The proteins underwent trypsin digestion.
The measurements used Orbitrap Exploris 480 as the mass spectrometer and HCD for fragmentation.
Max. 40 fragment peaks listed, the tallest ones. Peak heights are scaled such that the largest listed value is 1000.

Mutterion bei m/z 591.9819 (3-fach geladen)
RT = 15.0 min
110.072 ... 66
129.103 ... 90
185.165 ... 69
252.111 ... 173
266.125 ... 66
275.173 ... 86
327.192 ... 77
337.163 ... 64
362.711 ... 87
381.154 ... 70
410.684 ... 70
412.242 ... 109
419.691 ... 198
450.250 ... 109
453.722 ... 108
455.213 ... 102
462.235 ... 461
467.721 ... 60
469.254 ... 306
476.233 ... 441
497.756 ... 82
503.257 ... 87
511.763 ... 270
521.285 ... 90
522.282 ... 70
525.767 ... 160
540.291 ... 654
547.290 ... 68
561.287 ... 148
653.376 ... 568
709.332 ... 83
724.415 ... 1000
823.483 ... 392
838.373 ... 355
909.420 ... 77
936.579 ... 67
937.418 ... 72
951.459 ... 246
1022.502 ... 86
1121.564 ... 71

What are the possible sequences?
NHEKEAEIVALAGHAGK
Assignment confidence: confident, 99%
Alternative assignments: none

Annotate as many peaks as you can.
{"110.072": "H immonium", "129.103": "y1-H2O", "252.111": "b2", "266.125": "int. AGH", "275.173": "y3", "327.192": "y7 2+", "337.163": "int. AGHA", "362.711": "y8 2+", "381.154": "b3", "410.684": "b7-H2O 2+", "412.242": "y9 2+", "419.691": "b7 2+", "467.721": "b8-NH3 2+", "469.254": "y5", "476.233": "b8 2+", "525.767": "b9 2+", "540.291": "y6", "561.287": "b10 2+", "653.376": "y7", "709.332": "b6", "724.415": "y8", "823.483": "y9", "838.373": "b7", "951.459": "b8", "1121.564": "b10"}

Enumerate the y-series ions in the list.
y3, y5, y6, y7, y8 and y9.

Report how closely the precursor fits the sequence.
Expected m/z 591.9796; deviation +3.9 ppm.